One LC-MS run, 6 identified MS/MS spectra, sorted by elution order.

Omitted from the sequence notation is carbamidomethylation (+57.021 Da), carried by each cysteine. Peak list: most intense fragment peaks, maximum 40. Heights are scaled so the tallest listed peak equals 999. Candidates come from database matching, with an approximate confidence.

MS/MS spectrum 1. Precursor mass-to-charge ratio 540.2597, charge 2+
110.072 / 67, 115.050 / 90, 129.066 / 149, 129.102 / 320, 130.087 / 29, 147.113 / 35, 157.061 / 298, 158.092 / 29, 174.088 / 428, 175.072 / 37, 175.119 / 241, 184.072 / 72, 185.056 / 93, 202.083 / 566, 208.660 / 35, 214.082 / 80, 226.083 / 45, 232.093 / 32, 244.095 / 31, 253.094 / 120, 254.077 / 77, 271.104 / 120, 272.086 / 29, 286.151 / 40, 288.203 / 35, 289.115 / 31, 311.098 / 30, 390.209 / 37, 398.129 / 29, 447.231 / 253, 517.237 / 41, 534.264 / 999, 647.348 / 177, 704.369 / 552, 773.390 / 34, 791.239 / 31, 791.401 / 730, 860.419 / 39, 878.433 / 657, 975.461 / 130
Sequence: NSSSGISGSQR
Match confidence: 0.99
Intensity explained: 82% | Cleavages seen: 8 of 10 | Organism: Homo sapiens | Neutral mass: 1078.505 Da
Matched peaks: 157.06: internal-SS-H2O, 158.09: y(1)-NH3, 174.09: a(2), 175.07: internal-SS, 175.12: y(1), 184.07: b(2)-H2O, 185.06: b(2)-NH3, 202.08: b(2), 214.08: internal-SSG-H2O, 232.09: internal-SSG, 271.10: b(3)-H2O, 272.09: b(3)-NH3, 286.15: y(2)-NH3, 289.12: b(3), 390.21: y(3), 447.23: y(4), 517.24: y(5)-NH3, 534.26: y(5), 647.35: y(6), 704.37: y(7), 773.39: y(8)-H2O, 791.40: y(8), 860.42: y(9)-H2O, 878.43: y(9)

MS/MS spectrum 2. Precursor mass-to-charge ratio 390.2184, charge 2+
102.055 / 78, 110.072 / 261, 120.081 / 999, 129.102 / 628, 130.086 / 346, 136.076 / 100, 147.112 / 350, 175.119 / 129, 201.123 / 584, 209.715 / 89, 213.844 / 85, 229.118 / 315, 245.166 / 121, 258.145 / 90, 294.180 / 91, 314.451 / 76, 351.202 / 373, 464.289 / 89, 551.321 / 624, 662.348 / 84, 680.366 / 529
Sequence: VESLGFK
Match confidence: 0.99
Intensity explained: 86% | Cleavages seen: 6 of 6 | Organism: Homo sapiens | Neutral mass: 778.422 Da
Matched peaks: 102.06: E immonium, 120.08: F immonium, 129.10: y(1)-H2O, 130.09: y(1)-NH3, 147.11: y(1), 201.12: a(2), 229.12: b(2), 258.15: internal-SLG, 294.18: y(2), 351.20: y(3), 464.29: y(4), 551.32: y(5), 662.35: y(6)-H2O, 680.37: y(6)

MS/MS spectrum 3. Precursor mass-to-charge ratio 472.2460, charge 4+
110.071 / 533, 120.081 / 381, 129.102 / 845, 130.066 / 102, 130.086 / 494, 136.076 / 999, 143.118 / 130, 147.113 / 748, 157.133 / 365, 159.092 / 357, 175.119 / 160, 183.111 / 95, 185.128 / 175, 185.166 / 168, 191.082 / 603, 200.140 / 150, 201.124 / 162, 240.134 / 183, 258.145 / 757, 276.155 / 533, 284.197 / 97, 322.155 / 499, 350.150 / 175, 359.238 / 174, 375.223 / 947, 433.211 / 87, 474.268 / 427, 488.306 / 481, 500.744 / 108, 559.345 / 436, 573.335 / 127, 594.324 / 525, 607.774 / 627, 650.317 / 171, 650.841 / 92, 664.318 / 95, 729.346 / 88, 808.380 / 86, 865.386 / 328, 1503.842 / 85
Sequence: YWKEHHFEGIALVEK
Match confidence: 0.99
Intensity explained: 71% | Cleavages seen: 7 of 14 | Organism: Homo sapiens | Neutral mass: 1884.955 Da
Matched peaks: 110.07: H immonium, 120.08: F immonium, 129.10: y(1)-H2O, 130.07: y(2)-NH3^2, 130.09: y(1)-NH3, 136.08: Y immonium, 147.11: y(1), 157.13: internal-IA-CO, 159.09: W immonium, 185.13: internal-IA, 258.15: y(2)-H2O, 276.16: y(2), 284.20: internal-ALV, 322.16: a(2), 350.15: b(2), 375.22: y(3), 488.31: y(4), 559.35: y(5), 607.77: b(9)^2, 664.32: b(10)^2

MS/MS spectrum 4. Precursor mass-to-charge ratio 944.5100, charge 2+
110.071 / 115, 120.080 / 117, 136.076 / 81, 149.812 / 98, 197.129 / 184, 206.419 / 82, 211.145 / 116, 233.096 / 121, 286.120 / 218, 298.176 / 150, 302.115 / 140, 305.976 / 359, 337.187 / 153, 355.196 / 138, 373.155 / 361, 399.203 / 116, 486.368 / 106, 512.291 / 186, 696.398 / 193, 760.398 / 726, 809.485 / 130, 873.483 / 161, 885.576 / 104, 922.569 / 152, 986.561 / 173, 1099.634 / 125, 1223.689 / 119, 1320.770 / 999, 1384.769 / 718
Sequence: ITMSAPGMILLPVIM(ox)ER
Match confidence: 0.90
Intensity explained: 63% | Cleavages seen: 5 of 16 | Organism: Homo sapiens | Neutral mass: 1887.005 Da
Matched peaks: 197.13: b(2)-H2O, 286.12: internal-PGM, 399.20: internal-PGMI, 512.29: internal-PGMIL, 696.40: y(6)-CH4SO, 760.40: y(6), 809.49: y(7)-CH4SO, 873.48: y(7), 922.57: y(8)-CH4SO, 986.56: y(8), 1099.63: y(9), 1320.77: y(12)-CH4SO, 1384.77: y(12)

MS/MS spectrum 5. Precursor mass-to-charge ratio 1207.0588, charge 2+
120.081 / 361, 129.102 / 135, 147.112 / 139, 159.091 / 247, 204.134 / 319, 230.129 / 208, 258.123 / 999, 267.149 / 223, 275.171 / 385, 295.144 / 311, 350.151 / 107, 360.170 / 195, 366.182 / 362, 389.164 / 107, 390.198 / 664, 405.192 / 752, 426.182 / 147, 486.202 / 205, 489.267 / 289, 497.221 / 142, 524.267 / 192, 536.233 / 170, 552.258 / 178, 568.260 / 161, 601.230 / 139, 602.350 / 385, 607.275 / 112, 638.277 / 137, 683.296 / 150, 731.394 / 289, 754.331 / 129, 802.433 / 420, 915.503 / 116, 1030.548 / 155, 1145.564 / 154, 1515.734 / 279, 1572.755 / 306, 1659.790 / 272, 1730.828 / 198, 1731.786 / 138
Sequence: WAFFMASGPCLDDIAELVDAGK
Match confidence: 0.99
Intensity explained: 90% | Cleavages seen: 18 of 21 | Organism: Homo sapiens | Neutral mass: 2412.103 Da
Matched peaks: 120.08: F immonium, 129.10: y(1)-H2O, 147.11: y(1), 159.09: W immonium, 204.13: y(2), 230.13: a(2), 258.12: b(2), 267.15: internal-FF-CO, 275.17: y(3), 295.14: internal-FF, 350.15: internal-FMA, 366.18: internal-AFF, 390.20: y(4), 405.19: b(3), 426.18: internal-FFM, 486.20: internal-PCLD, 489.27: y(5), 497.22: internal-AFFM, 524.27: a(4), 552.26: b(4), 601.23: internal-PCLDD, 602.35: y(6), 683.30: b(5), 731.39: y(7), 754.33: b(6), 802.43: y(8), 915.50: y(9), 1030.55: y(10), 1145.56: y(11), 1515.73: y(14), 1572.76: y(15), 1659.79: y(16), 1730.83: y(17)

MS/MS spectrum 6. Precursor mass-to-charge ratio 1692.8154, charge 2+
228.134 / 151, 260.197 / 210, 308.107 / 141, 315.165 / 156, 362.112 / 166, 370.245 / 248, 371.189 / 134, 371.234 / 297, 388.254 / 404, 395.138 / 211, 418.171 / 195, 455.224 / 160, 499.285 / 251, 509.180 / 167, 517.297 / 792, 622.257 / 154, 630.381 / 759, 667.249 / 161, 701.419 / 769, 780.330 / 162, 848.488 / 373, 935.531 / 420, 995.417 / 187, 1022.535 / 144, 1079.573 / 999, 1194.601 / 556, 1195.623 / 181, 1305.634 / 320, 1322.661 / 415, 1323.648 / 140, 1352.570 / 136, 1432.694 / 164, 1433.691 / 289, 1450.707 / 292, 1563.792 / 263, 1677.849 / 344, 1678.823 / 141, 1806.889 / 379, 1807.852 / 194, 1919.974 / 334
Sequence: INSCFSANTVEEIIENLQQDGSSFALEQLK
Match confidence: 0.99
Intensity explained: 92% | Cleavages seen: 22 of 29 | Organism: Homo sapiens | Neutral mass: 3383.616 Da
Matched peaks: 228.13: b(2), 260.20: y(2), 308.11: internal-CF, 315.17: b(3), 362.11: internal-NSC, 370.25: y(3)-H2O, 371.19: internal-LEQ, 371.23: y(3)-NH3, 388.25: y(3), 395.14: internal-SCF, 499.29: y(4)-H2O, 509.18: internal-NSCF, 517.30: y(4), 622.26: b(5), 630.38: y(5), 701.42: y(6), 780.33: b(7), 848.49: y(7), 935.53: y(8), 995.42: b(9), 1022.54: y(9), 1079.57: y(10), 1194.60: y(11), 1195.62: y(21)^2, 1305.63: y(12)-NH3, 1322.66: y(12), 1352.57: b(12), 1432.69: y(13)-H2O, 1433.69: y(13)-NH3, 1450.71: y(13), 1563.79: y(14), 1677.85: y(15), 1806.89: y(16), 1919.97: y(17)

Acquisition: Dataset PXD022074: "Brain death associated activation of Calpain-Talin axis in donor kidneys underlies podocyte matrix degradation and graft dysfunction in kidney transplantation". Species of origin: Homo sapiens. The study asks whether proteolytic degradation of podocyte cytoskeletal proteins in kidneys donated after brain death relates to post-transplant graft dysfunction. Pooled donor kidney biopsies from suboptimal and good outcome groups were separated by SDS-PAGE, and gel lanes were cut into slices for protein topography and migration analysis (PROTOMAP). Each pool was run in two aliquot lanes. Biopsies homogenised in RIPA with inhibitors; pools of five per outcome separated by SDS-PAGE, lanes cut into horizontal slices, in-gel reduction, alkylation and trypsin digestion; nano-UHPLC-MS/MS on Q Exactive HF, label-free. Experimental condition: run type: fraction series; material: kidney cortex biopsy, pooled; fraction: gel slice 16. The sample was digested using trypsin. The mass spectrometer was Q Exactive HF.